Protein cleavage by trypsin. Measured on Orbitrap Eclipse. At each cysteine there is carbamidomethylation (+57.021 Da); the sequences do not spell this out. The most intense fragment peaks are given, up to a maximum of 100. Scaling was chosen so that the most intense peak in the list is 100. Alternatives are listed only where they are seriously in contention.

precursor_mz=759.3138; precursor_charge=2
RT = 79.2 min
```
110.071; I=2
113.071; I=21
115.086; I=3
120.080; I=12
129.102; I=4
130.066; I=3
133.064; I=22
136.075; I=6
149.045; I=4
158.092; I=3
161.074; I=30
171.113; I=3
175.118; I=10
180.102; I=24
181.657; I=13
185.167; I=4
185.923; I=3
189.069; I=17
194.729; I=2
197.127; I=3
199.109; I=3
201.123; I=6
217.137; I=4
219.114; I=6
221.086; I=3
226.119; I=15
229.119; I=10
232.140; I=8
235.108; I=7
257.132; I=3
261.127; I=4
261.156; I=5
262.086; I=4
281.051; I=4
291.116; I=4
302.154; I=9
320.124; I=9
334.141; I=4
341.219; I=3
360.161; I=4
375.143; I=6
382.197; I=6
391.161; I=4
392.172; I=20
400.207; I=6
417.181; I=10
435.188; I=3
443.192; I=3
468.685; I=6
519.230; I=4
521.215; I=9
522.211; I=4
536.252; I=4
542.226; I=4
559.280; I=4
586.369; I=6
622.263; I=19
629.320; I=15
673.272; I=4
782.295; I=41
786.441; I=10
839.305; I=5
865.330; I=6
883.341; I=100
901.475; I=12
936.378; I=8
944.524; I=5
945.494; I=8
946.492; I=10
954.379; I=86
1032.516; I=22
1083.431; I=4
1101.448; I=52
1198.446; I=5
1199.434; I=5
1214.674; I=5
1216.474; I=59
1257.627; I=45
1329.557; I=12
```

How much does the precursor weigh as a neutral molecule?
Computed: 1516.613 Da. Method: (m/z − 1.00728) × 2.

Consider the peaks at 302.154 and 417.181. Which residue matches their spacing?
The gap is 115.027, which matches aspartate (D), residue mass 115.027.

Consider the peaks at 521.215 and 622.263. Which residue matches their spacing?
A difference of 101.048 is observed; it matches threonine (T), residue mass 101.048.

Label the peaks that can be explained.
[(120.080, "imm. F"), (158.092, "y1-NH3"), (161.074, "a2"), (175.118, "y1"), (189.069, "b2"), (201.123, "internal LD-CO"), (219.114, "internal FA"), (229.119, "internal LD"), (232.140, "y2"), (262.086, "internal TC"), (302.154, "b3"), (334.141, "internal DFA"), (360.161, "internal MLD"), (375.143, "y3-NH3"), (392.172, "y3"), (417.181, "b4"), (435.188, "internal DFAT"), (468.685, "y8-H2O++"), (521.215, "y4"), (542.226, "y9-H2O++"), (622.263, "y5"), (782.295, "y6"), (865.330, "y7-H2O"), (883.341, "y7"), (954.379, "y8"), (1083.431, "y9-H2O"), (1101.448, "y9"), (1216.474, "y10"), (1329.557, "y11")]

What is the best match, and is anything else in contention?
1) GMLDFATCTECGR (almost certain, 99%)
Likely also present: LM[Oxidation]PQMDAEVAALGR (2+), giving b2 261.127, y6 586.369, y9 901.475, y10 1032.516, y12 1257.627